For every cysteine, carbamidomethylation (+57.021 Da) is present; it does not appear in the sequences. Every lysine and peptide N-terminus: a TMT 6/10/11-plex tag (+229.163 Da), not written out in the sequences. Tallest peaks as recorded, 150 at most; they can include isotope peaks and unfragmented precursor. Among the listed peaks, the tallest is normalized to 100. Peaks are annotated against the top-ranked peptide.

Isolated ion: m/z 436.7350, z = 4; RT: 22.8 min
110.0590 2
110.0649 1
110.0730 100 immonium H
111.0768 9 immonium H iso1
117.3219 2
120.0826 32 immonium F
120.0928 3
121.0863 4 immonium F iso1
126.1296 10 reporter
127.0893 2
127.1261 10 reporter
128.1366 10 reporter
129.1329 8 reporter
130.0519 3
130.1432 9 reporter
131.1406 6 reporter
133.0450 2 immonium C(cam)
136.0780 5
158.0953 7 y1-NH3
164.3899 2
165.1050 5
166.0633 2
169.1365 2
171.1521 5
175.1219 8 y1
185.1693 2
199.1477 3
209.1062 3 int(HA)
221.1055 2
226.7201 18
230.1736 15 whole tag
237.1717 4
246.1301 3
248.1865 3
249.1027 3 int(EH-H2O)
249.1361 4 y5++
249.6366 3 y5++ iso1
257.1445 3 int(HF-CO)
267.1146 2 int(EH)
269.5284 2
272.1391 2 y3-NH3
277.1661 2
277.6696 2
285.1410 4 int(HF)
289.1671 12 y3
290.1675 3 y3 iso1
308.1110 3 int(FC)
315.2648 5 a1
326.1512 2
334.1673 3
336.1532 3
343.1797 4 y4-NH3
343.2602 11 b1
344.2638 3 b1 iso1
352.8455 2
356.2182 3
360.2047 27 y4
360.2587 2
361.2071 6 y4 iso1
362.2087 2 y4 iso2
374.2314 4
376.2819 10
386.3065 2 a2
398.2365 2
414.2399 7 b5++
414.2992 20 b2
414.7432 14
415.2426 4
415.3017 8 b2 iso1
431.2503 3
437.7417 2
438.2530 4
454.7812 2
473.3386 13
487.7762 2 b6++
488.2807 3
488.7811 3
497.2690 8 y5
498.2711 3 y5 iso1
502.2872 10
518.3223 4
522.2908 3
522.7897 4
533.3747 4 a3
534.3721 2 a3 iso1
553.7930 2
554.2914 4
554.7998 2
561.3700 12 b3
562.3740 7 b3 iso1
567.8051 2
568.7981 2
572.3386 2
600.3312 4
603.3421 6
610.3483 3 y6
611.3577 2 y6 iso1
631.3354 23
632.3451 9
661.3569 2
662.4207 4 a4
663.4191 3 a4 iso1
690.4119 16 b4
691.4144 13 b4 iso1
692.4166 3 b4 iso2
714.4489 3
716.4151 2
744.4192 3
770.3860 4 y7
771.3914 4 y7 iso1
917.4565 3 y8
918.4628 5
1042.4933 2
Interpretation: LAFEHFCIHAGGR
Probability correct: 99%
PTMs: only the fixed ones
Elemental formula: C76[13C]4H119N22[15N]O19S
Theoretical neutral mass: 1742.8878 Da
Backbone bonds with an ion: 11 of 12
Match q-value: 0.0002
Precursor neutral mass: 1742.911 Da

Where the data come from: The specimen is from Arabidopsis thaliana. Recorded for this sample: material: whole seedlings. Cleaved with trypsin. Note that the data were acquired on Q Exactive with HCD fragmentation.